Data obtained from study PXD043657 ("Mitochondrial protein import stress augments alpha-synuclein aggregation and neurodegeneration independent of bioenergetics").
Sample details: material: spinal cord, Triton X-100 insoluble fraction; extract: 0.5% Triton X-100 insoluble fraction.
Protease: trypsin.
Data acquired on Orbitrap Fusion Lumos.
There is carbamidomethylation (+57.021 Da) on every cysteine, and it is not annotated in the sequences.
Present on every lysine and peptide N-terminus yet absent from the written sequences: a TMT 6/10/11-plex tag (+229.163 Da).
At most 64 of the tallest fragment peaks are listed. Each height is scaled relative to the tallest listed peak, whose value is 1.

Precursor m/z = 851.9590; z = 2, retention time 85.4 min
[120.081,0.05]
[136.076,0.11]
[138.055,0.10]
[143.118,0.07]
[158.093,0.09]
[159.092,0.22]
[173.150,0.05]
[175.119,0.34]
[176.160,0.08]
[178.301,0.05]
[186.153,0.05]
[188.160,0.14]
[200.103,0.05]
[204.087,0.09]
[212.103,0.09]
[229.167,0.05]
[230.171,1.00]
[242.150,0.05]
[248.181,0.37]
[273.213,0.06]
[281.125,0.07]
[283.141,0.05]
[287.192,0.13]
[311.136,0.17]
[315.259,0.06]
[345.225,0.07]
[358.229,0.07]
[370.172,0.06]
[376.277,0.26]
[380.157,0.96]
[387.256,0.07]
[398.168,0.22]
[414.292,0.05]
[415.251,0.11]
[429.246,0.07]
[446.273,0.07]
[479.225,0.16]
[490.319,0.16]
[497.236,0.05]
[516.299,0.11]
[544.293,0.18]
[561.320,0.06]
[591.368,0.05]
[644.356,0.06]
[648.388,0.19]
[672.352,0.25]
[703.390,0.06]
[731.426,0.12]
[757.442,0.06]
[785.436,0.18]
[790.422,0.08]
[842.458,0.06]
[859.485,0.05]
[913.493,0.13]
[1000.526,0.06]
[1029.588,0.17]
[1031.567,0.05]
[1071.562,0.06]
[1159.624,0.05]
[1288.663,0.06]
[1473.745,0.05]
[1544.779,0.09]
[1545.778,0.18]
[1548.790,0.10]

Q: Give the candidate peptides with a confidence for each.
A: GQEQLQSAWTGLR
ID confidence: 0.99

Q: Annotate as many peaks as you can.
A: 158.093: y1-NH3; 159.092: W immonium; 175.119: y1; 230.171: intact tag; 287.192: b1; 345.225: y3; 387.256: a2; 415.251: b2; 429.246: y4-NH3; 446.273: y4; 516.299: a3; 544.293: b3; 644.356: a4; 672.352: b4; 703.390: y6; 757.442: a5; 785.436: b5; 790.422: y7; 913.493: b6; 1000.526: b7; 1031.567: y9; 1071.562: b8; 1159.624: y10; 1288.663: y11

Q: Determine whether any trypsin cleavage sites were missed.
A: It has none.

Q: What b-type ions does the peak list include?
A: b1, b2, b3, b4, b5, b6, b7 and b8.

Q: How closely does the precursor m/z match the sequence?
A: m/z calculated: 851.9573. Resulting error: +2.0 ppm.